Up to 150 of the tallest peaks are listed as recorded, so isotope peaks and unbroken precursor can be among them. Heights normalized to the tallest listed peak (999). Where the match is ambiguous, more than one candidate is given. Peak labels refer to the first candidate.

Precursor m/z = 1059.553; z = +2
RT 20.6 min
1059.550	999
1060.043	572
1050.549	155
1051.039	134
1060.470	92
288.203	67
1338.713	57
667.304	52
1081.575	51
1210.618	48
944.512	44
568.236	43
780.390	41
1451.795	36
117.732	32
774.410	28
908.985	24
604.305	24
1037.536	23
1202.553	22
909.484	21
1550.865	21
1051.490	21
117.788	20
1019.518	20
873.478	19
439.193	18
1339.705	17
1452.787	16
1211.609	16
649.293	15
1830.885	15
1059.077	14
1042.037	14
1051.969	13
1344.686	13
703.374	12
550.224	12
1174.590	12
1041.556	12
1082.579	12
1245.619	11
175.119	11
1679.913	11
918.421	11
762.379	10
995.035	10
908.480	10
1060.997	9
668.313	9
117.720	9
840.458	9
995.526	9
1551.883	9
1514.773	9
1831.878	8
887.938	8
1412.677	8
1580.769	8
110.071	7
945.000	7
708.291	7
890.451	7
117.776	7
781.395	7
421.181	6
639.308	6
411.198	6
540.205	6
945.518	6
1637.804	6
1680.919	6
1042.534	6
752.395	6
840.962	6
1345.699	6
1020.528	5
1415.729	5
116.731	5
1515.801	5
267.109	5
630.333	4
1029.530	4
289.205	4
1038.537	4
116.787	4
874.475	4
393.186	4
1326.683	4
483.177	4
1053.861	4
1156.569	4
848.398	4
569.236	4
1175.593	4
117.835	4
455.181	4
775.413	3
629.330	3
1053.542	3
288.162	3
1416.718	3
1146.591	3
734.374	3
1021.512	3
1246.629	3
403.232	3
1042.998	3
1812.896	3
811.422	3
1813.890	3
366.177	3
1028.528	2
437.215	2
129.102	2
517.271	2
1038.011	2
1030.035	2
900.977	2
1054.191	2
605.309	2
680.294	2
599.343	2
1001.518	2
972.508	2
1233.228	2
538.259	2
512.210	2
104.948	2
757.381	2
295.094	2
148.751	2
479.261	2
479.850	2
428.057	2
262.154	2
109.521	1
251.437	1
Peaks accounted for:
y1 +R: 175.119
y2 +L: 288.203
y3 +D: 403.232
y4 +N: 517.271
y5 +S: 604.305
y6 +V: 703.374
y7 +A: 774.410
y8 +V: 873.478
y9 +A: 944.512
y10 +H: 1081.575
y11 +E: 1210.618
y12 +K: 1338.713
y13 +I: 1451.795
y14 +V: 1550.865
y15 +E: 1679.913
y15^2: 840.458
y16^2 +H: 908.985
y18^2 +TA: 995.035
b4: 439.193
b5 +E: 568.236
b6 +V: 667.304
b7 +I: 780.390
b8 +K: 908.480
b9 +E: 1037.536
b10 +H: 1174.590
b11 +A: 1245.619
b12 +V: 1344.686
b13 +A: 1415.729
b17: 1830.885
y7-NH3: 757.381
b4-H2O: 421.181
b5-H2O: 550.224
b6-H2O: 649.293
b7-H2O: 762.379
b9-H2O: 1019.518
b10-H2O: 1156.569
b12-H2O: 1326.683
b17-H2O: 1812.896
a4: 411.198
a6: 639.308
a7: 752.395
a10: 1146.591
precursor-H2O^2: 1050.549
precursor^2: 1059.550
int HE: 267.109
int HEV: 366.177
int AHEV: 437.215
int HEVI: 479.261
imm H: 110.071
y2 M+1: 289.205
b5 M+1: 569.236
y5 M+1: 605.309
b6 M+1: 668.313
y7 M+1: 775.413
b7 M+1: 781.395
y15^2 M+1: 840.962
y8 M+1: 874.475
y16^2 M+1: 909.484
y9 M+1: 945.518
b9-H2O M+1: 1020.528
b9 M+1: 1038.537
precursor^2 M+1: 1060.043
y10 M+1: 1082.579
b10 M+1: 1175.593
b11 M+1: 1246.629
y12 M+1: 1339.705
b12 M+1: 1345.699
y13 M+1: 1452.787
y15 M+1: 1680.919
b17-H2O M+1: 1813.890
b17 M+1: 1831.878
Possible peptides:
- ETAHEVIKEHAVAVSNDLR | 99%
Modifications: none
Calculated monoisotopic mass: 2117.0865 Da
Bond coverage: 17 of 18
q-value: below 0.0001
Source protein: Adenylosuccinate lyase (Amuc_1941, B2UNN8)
Location: 386-404
Species: Akkermansia muciniphila
Measured neutral mass: 2117.091 Da
Stretches of unproven order: T2-A3

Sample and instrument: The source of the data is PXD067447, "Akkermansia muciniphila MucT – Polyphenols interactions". The sample material stems from Akkermansia muciniphila ATCC BAA-835. Sample details: strain: MucT (ATCC BAA-835); material: cells; medium: basal medium; treatment: vehicle control; time: 21 h. Cleaved with trypsin. Precursors were fragmented using HCD; instrument: Orbitrap Exploris 480.